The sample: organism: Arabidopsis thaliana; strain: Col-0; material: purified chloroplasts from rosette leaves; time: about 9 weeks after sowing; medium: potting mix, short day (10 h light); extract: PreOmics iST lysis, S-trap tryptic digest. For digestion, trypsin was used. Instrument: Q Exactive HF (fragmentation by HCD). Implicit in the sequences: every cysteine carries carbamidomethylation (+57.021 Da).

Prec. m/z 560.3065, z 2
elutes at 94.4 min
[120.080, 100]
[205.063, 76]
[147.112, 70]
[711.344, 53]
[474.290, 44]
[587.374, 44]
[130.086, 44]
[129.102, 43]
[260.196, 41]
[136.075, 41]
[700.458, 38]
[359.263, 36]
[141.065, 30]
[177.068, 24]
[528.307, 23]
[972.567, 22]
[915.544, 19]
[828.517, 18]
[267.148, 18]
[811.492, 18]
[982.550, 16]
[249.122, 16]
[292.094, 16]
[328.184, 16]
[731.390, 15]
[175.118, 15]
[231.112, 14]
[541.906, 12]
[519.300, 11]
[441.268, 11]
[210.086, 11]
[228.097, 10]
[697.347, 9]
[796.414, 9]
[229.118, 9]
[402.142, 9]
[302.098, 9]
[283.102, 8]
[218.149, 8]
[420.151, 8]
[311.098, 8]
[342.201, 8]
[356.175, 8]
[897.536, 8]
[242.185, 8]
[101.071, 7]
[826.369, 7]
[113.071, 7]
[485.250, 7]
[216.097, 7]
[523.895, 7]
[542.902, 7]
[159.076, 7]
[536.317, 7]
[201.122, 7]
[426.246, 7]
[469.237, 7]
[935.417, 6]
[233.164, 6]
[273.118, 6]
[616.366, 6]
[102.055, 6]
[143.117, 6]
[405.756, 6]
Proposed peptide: M(ox)GSQLLDVLK
Conf.: 99%
Close rivals: none
Theoretical neutral mass: 1118.6005 Da | Error: -1.9 ppm | Neutral mass: 1118.598 Da | Residues whose order the peaks leave open: none
Peak labels:
y1: 147.112
y2: 260.196
y3: 359.263
y4: 474.290
y5: 587.374
y6: 700.458
y7: 828.517
y8: 915.544
y9: 972.567
b2: 205.063
b3: 292.094
b4: 420.151
y1-18: 129.102
y1-17: 130.086
y2-18: 242.185
y7-17: 811.492
y7-18(2+): 405.756
y8-18: 897.536
b2-64: 141.065
b3-64: 228.097
b4-18: 402.142
b5-64: 469.237
b7-64: 697.347
b8-64: 796.414
a2: 177.068
precursor-64(2+): 528.307
int. LD-28: 201.122
int. SQ: 216.097
int. LD: 229.118
int. GSQ: 273.118
int. LDV: 328.184
int. LLD: 342.201
int. LLDV: 441.268
imm(Q): 101.071